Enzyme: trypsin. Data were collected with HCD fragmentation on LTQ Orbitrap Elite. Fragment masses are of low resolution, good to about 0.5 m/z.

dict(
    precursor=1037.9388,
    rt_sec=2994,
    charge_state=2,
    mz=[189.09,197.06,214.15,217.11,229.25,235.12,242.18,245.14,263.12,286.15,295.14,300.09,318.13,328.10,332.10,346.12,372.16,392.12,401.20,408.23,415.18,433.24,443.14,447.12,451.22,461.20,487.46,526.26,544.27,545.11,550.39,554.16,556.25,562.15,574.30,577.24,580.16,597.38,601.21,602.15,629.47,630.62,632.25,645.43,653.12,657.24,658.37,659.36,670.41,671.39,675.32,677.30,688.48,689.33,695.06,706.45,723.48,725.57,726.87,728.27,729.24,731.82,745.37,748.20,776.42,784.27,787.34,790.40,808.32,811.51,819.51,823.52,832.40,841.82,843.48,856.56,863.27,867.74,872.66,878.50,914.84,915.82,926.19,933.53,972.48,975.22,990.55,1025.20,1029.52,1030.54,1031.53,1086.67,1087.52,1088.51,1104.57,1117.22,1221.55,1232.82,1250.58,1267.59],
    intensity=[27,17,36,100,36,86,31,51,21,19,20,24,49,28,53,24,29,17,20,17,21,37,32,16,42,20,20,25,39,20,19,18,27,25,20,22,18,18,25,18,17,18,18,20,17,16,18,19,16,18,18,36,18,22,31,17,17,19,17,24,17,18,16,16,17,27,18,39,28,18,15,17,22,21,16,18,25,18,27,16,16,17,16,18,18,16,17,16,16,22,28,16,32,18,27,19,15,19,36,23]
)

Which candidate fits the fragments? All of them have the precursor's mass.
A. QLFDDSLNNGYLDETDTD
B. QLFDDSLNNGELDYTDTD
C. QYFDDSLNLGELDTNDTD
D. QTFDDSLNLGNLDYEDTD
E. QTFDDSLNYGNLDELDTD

Pick A, QLFDDSLNNGYLDETDTD.

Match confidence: secure
Annotation: 214.15 a2, 235.12 y2, 242.18 b2, 332.10 y3-H2O, 372.16 b3-NH3, 451.22 y4, 580.16 y5, 601.21 b5-H2O, 689.33 b6-NH3, 706.45 b6, 808.32 y7, 819.51 b7, 933.53 b8, 1087.52 b10-NH3, 1088.51 b10-NH3 iso1, 1104.57 b10, 1250.58 b11-NH3, 1267.59 b11